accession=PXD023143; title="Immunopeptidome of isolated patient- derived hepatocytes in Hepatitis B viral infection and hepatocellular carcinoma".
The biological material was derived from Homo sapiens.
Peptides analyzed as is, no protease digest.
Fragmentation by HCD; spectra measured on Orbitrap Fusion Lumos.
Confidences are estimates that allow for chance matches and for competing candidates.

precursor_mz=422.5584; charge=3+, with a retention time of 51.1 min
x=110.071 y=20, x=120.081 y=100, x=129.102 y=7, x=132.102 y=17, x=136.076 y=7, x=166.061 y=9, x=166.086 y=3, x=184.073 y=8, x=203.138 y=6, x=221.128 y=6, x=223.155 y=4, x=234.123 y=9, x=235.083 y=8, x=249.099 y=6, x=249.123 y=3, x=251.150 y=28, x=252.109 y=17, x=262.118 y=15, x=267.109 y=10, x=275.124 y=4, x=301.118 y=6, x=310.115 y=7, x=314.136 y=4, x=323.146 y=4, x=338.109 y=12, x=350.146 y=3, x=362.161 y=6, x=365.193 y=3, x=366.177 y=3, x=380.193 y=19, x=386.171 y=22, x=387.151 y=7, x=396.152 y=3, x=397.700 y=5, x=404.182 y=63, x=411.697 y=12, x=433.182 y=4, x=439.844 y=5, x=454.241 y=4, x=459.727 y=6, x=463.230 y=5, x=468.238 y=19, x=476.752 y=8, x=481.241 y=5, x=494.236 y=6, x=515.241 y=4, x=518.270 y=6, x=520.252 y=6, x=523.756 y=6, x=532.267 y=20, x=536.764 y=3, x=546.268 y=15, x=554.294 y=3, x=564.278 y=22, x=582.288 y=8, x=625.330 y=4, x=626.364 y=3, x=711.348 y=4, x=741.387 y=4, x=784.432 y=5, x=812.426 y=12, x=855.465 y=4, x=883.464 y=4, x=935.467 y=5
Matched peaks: 110.071 (imm. H) | 132.102 (y1) | 203.138 (y2) | 235.083 (b2-NH3) | 252.109 (b2) | 323.146 (b3) | 362.161 (b6++) | 411.697 (b7++) | 459.727 (b8-NH3++) | 468.238 (b8++) | 523.756 (b9-NH3++) | 532.267 (b9++) | 935.467 (b8)
Best match: NHADERVLQAL
Reliability: very strong
Formula: C53H88N18O18
Error: +0.8 ppm
Explained intensity: 22%
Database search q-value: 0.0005
Protein's organism: Homo sapiens
Residues whose order the peaks leave open: N1-H2, D4-R6